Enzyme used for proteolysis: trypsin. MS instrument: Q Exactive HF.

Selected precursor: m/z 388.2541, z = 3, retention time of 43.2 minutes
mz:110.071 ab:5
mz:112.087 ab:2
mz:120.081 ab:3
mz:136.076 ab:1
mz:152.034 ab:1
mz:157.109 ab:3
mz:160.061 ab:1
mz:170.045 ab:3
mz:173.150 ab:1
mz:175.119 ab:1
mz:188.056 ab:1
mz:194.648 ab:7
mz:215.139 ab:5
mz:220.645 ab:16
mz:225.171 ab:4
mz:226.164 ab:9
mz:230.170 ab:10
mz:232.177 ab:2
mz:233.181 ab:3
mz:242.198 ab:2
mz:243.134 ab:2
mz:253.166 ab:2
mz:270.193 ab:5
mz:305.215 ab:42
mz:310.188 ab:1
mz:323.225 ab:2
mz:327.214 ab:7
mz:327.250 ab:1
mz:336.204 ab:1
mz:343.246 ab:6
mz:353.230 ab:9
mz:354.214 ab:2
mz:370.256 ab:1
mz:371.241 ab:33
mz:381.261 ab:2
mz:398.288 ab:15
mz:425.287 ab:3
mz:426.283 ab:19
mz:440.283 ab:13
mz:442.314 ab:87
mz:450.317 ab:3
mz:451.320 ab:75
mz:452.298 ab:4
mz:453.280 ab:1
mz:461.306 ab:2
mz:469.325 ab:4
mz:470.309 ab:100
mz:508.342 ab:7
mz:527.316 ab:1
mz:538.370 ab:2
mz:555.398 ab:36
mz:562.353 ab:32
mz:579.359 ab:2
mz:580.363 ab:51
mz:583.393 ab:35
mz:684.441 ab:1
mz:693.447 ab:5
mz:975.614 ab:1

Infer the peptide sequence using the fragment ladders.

The precursor appears at m/z 388.2541 with charge 3+; its neutral mass is 1161.740 Da.

For the y series, read from the C-terminus and start from water plus a proton (19.018):
y1 451.320: +432.302 = K(+304.21)
y2 580.363: +129.043 = E
y3 693.447: +113.084 = L/I
MH+ minus the last y ion: 469.30 = residues left unassigned

From the N-terminus, the b series, with one proton (1.007) as its origin:
b2 270.193: +269.186 = maybe L/I + R; order not shown
b3 371.241: +101.048 = T
b4 470.309: +99.068 = V
b5 583.393: +113.084 = L/I
Whole peptide (MH+, less water) minus the last b ion: 561.34 = maybe E + K(+304.21); order not shown

What the steps support is [269.186 Da]TVLEK[TMTpro]; they leave the rest open. Any L could be I.

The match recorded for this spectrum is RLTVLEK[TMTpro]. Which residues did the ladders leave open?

269.186 Da is RL, whose residues add up to 269.185.
Total: 1161.741 Da calculated, 1161.740 Da from the precursor.

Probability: 0.98
Marked peaks:
470.309,b4
442.314,a4
451.320,y1
580.363,y2
305.215,tag ion
555.398,a5
583.393,b5
371.241,b3
562.353,y2-H2O
226.164,y1++
353.230,b3-H2O
343.246,a3
270.193,b2
215.139,internal LT
693.447,y3
452.298,b4-H2O
243.134,internal LE
112.087,Imm-R-NH3
253.166,b2-NH3
354.214,b3-NH3
242.198,a2
453.280,b4-NH3